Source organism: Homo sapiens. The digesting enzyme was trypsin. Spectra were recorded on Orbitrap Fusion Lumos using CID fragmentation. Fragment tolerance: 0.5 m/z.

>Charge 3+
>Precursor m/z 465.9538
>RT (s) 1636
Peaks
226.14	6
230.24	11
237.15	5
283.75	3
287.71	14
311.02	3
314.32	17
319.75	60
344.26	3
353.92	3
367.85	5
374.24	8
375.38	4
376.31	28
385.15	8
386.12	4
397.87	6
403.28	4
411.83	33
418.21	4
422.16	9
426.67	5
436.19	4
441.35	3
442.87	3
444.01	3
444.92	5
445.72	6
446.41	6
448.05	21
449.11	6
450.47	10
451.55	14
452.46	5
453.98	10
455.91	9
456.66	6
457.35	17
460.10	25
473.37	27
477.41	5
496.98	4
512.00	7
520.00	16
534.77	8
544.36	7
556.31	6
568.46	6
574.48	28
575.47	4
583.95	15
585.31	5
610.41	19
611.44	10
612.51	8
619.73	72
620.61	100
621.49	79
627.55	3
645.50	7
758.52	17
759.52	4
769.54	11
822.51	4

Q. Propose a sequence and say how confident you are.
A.
- (+229.16)-RHDLAPTK(+229.16)	almost certain, 99%

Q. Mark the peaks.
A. 287.71: y3^2, 314.32: y4-H2O^2, 319.75: b3^2, 376.31: y1, 411.83: b5^2, 451.55: b6-H2O^2, 477.41: y2, 574.48: y3, 575.47: y3 13C, 610.41: a3, 645.50: y4, 758.52: y5, 759.52: y5 13C, 822.51: b5

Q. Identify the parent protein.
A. Leukocyte receptor cluster member 8 (LENG8, Q96PV6), residues 482 to 489.

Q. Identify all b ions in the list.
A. b3 and b5.